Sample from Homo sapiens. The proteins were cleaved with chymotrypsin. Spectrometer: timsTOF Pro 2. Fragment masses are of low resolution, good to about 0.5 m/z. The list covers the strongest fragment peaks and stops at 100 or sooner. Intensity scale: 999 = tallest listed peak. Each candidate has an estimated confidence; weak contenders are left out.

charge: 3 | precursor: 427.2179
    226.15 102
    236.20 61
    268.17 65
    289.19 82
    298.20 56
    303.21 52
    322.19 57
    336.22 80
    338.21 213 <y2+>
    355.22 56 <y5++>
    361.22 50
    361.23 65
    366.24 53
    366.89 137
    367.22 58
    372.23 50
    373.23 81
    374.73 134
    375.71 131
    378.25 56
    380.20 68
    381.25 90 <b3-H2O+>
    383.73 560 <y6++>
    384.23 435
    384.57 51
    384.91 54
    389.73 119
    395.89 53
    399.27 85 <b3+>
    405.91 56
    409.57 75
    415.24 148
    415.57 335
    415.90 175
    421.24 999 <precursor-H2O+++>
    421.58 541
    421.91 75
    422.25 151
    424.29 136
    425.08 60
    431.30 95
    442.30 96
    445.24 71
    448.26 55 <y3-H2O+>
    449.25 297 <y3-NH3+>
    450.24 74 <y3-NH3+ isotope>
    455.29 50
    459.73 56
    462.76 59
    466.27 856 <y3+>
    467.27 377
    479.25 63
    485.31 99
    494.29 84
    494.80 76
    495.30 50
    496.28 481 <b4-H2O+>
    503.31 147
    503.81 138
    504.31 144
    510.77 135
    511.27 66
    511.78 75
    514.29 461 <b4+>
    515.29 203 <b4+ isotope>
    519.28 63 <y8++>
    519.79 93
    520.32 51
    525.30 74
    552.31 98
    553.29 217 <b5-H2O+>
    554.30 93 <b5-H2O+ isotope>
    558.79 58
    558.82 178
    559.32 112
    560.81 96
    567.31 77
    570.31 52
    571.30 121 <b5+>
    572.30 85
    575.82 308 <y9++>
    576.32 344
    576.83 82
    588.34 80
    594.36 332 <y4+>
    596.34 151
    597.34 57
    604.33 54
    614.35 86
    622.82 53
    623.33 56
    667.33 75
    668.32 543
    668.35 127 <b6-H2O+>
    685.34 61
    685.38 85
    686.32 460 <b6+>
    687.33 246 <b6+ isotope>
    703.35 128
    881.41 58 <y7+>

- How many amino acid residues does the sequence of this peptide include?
  A total of 10 residues.

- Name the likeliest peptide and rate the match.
  - ELRDGDKQRY 0.99

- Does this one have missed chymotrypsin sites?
  1 missed: after L2.

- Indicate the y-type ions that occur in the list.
  y2, y3, y4, y5, y6, y7, y8 and y9.

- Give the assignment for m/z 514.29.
  Peak at m/z 514.29, assigned b4+: the first 4 residues (ELRD), charge 1+.